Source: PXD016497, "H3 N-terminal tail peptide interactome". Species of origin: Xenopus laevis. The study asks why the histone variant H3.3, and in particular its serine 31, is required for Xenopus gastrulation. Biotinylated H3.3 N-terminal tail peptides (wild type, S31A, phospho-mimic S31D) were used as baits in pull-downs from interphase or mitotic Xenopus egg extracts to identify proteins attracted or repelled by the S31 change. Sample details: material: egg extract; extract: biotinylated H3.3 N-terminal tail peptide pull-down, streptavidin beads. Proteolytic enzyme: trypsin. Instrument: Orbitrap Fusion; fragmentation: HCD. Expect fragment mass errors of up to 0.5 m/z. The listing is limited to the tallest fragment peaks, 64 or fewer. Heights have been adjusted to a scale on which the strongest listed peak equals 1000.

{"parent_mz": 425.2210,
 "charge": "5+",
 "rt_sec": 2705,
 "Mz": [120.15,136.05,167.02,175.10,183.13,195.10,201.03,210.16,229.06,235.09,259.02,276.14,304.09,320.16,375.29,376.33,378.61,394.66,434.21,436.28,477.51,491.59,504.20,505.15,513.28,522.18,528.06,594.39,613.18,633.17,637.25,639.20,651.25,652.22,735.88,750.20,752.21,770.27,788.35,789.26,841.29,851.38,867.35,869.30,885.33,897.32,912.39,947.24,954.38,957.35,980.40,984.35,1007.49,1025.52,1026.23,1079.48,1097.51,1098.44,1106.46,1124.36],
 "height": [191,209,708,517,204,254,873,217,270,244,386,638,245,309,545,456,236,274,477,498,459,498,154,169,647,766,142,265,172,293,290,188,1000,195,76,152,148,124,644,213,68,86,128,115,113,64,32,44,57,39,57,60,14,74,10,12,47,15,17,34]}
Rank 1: LDLHRDFTVAS(-h2o)PHEFVTR
Match confidence: 55%
Not ruled out: LDLHRDFTVASPHE(-h2o)FVTR 20%; other 25%
Neutral mass: 2121.069 Da
Fragment annotation (top candidate):
imm(F)	120.15
y1	175.10
a2	201.03
b2	229.06
y2	276.14
y3	375.29
y6^2+	394.66
b13^3+	491.59
y4-H2O or y9-H2O^2+	504.20
y4-NH3 or y9-NH3^2+	505.15
y9^2+	513.28
y4	522.18
y15^3+	594.39
y11^2+	613.18
y5	651.25
y5 iso1	652.22
b6	750.20
y6-H2O	770.27
y6	788.35
y6 iso1	789.26
y7-H2O	867.35
y7	885.33
b7	897.32
y16^2+	947.24
y8	954.38
b8-H2O	980.40
y9	1025.52
b9-H2O	1079.48
b9	1097.51
b9 iso1	1098.44